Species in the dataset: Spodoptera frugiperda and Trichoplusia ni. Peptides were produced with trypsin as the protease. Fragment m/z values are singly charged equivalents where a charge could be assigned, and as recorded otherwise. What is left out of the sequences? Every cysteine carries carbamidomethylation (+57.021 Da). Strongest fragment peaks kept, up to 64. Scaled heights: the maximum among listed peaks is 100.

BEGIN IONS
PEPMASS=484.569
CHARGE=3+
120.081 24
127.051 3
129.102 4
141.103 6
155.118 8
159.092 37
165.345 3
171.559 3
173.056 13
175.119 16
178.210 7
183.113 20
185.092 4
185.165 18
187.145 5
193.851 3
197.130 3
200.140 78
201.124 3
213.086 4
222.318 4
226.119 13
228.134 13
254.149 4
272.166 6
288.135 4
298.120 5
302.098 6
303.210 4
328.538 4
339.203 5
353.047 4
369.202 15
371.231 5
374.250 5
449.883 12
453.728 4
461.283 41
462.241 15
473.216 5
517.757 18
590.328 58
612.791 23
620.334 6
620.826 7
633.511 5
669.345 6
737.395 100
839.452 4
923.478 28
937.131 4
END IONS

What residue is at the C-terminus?
R, that is, arginine.

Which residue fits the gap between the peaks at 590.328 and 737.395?
The separation is 147.067, consistent with phenylalanine (F) at residue mass 147.068.

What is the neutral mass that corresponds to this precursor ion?
The neutral mass is 1450.685 Da, from (m/z − 1.00728) × 3.

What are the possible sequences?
{"NLGDEWFESAKR": "near certain"}

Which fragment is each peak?
120.081 (Imm-F) | 159.092 (Imm-W) | 173.056 (internal GD) | 175.119 (y1) | 200.140 (a2) | 228.134 (b2) | 302.098 (internal GDE) | 303.210 (y2) | 369.202 (y6^2+) | 374.250 (y3) | 453.728 (y7-17^2+) | 461.283 (y4) | 462.241 (y7^2+) | 517.757 (y8-18^2+) | 590.328 (y5) | 612.791 (y10^2+) | 737.395 (y6) | 923.478 (y7)

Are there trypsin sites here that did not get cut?
1 (after K11).

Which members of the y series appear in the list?
y1, y2, y3, y4, y5, y6, y7 and y10.

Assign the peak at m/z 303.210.
The peak at m/z 303.210 belongs to y2, i.e. the last 2 residues (KR), charge 1+.

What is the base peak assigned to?
Peak at m/z 737.395, assigned y6: the last 6 residues (FESAKR), charge 1+.